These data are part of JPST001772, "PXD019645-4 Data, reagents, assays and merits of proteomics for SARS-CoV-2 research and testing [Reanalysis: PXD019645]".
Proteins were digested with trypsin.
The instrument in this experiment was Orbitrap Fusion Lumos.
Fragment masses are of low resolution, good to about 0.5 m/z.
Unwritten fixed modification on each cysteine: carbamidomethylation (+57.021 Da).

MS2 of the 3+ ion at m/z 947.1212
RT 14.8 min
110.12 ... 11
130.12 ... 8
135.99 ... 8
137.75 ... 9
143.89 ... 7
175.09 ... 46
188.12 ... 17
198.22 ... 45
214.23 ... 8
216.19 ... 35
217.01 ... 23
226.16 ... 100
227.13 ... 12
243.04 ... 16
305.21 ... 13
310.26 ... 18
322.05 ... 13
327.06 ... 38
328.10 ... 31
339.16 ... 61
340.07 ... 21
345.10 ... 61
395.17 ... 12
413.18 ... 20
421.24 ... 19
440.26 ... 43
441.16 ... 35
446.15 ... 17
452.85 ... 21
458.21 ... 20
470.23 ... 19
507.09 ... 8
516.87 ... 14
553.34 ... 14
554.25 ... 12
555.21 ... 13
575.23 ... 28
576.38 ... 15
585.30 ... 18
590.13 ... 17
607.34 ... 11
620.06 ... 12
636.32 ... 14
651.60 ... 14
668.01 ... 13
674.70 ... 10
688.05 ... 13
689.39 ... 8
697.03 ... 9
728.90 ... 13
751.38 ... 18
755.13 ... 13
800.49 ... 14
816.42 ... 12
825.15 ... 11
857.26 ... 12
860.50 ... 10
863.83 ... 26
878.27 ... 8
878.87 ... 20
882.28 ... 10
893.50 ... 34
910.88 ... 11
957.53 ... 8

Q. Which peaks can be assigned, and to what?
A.
m/z 345.10: b3
m/z 175.09: y1
m/z 440.26: b4-H2O
m/z 327.06: b3-H2O
m/z 216.19: b2
m/z 575.23: y5
m/z 458.21: b4
m/z 446.15: y4
m/z 188.12: a2 or y3^2
m/z 516.87: y9^2
m/z 816.42: y7
m/z 135.99: Y immonium

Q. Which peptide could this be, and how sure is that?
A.
#1 QSEIIPQLMSECEYVSEKLEAAER 99%

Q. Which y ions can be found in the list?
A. y1, y4, y5, y7 and y9.

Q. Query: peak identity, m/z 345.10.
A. Assignment for m/z 345.10: b3, i.e. the first 3 residues (QSE), charge 1+.

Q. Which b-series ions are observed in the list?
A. b2, b3 and b4.

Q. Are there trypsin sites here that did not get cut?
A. Count: 1. Location: after K18.